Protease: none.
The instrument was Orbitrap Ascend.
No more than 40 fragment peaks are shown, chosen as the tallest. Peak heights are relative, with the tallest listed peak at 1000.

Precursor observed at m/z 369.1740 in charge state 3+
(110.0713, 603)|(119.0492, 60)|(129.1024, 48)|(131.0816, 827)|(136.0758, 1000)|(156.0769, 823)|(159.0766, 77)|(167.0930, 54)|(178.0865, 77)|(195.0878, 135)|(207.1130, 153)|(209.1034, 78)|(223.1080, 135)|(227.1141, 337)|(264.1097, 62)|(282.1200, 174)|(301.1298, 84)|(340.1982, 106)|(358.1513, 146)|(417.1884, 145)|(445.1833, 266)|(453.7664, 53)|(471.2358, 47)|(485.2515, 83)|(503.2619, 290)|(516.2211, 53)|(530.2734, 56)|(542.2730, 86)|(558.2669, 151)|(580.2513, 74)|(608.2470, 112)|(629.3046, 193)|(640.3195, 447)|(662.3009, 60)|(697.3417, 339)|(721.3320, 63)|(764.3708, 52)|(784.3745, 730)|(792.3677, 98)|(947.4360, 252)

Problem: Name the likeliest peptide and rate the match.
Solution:
* SAYSGHYIAH 99%

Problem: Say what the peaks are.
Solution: 136.08 [imm(Y)]; 131.08 [a2]; 156.08 [y1]; 784.37 [y7]; 110.07 [imm(H)]; 640.32 [y5]; 697.34 [y6]; 227.11 [y2]; 503.26 [y4]; 445.18 [int(YSGH)]; 947.44 [y8]; 282.12 [int(SGH)]; 358.15 [int(GHY)]; 195.09 [int(GH)]; 340.20 [y3]; 301.13 [int(HY)]; 485.25 [y4-H2O]; 209.10 [y2-H2O]; 159.08 [b2]; 264.11 [int(SGH-H2O)]; 167.09 [int(GH-CO)]; 471.24 [int(GHYI)]

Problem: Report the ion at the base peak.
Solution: Peak at m/z 136.0758, assigned imm(Y): the immonium ion of tyrosine.

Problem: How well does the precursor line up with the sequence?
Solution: The calculated value is m/z 369.1736, and the resulting error is +1.2 ppm.